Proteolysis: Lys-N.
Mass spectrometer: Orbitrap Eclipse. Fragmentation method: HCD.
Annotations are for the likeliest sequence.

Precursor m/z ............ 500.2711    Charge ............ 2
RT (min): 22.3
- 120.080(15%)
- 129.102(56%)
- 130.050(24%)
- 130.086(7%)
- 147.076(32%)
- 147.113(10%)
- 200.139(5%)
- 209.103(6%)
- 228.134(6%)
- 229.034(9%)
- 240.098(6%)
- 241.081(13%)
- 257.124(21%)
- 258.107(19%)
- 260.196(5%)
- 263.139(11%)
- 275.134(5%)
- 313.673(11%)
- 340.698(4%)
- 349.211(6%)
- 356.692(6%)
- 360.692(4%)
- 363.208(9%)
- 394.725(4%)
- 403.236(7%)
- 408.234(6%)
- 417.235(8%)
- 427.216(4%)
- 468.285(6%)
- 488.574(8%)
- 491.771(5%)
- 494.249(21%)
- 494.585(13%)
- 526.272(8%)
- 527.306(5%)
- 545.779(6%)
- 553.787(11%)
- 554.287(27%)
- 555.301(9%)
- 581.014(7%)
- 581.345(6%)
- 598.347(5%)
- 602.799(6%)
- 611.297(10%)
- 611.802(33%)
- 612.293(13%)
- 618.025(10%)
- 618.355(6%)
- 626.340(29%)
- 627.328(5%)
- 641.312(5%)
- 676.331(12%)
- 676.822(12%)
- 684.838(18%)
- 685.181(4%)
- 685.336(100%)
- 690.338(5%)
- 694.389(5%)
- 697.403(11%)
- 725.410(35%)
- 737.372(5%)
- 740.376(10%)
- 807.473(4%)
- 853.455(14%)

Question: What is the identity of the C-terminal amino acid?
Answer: Q = glutamine.

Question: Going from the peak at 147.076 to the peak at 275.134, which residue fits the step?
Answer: Between the peaks lies a gap of 128.058, matching glutamine (Q), for which the residue mass is 128.059.

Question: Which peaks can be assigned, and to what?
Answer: 147.076 is y1 +Q | 275.134 is y2 +Q | 200.139 is b2 +KA | 408.234 is b4 +HA | 555.301 is b5 +F | 626.340 is b6 +A | 313.673 is b6^2+ | 725.410 is b7 +V | 363.208 is b7^2+ | 130.050 is y1-NH3 | 257.124 is y2-H2O | 258.107 is y2-NH3 | 527.306 is a5 | 598.347 is a6 | 120.080 is imm. F

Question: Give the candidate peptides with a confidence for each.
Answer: KAHAFAVQQ (firm, 99%)

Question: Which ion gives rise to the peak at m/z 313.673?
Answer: You are looking at b6^2+ at m/z 313.673, which corresponds to the first 6 residues (KAHAFA), charge 2+.

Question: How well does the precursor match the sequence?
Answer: The error is -2.1 ppm relative to the theoretical m/z of 500.2722.

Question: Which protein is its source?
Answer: Plectin (PLEC, Q15149), residues 2189 to 2197.